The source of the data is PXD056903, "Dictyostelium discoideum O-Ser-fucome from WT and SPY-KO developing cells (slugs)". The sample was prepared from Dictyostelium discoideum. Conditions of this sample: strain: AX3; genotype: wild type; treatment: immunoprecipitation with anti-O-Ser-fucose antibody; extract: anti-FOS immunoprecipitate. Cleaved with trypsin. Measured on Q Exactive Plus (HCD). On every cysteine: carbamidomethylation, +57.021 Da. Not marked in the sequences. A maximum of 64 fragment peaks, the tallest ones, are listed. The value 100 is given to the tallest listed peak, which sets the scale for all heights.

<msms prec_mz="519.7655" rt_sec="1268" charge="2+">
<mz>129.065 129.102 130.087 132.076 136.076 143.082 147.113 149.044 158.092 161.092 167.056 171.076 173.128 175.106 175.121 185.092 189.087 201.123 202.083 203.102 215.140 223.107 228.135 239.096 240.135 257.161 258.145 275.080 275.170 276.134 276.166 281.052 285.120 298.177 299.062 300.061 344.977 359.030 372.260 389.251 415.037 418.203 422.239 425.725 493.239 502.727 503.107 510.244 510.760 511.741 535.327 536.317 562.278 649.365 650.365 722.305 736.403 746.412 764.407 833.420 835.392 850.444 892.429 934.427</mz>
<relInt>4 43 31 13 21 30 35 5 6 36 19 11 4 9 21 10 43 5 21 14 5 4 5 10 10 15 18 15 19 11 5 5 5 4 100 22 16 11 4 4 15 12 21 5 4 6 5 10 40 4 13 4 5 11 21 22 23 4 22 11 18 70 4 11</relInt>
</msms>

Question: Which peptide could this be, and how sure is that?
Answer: {"STNSNLFQK": "99%"}

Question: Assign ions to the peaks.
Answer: {"850.444": "y7", "189.087": "b2", "129.102": "y1-H2O", "510.760": "parent-H2O^2+", "161.092": "a2", "147.113": "y1", "130.087": "y1-NH3", "736.403": "y6", "422.239": "y3", "275.170": "y2", "258.145": "y2-NH3", "257.161": "y2-H2O", "535.327": "y4", "833.420": "y7-NH3", "649.365": "y5", "171.076": "b2-H2O", "425.725": "y7^2+", "285.120": "b3-H2O", "892.429": "b8"}

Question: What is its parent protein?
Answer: Integrator complex subunit 3 homolog (ints3, Q55EZ4), residues 1469 to 1477.

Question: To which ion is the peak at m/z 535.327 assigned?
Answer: Ion y4 is the peak at m/z 535.327: the last 4 residues (LFQK), charge 1+.

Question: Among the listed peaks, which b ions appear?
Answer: b2 and b8.

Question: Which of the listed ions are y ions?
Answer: y1, y2, y3, y4, y5, y6 and y7.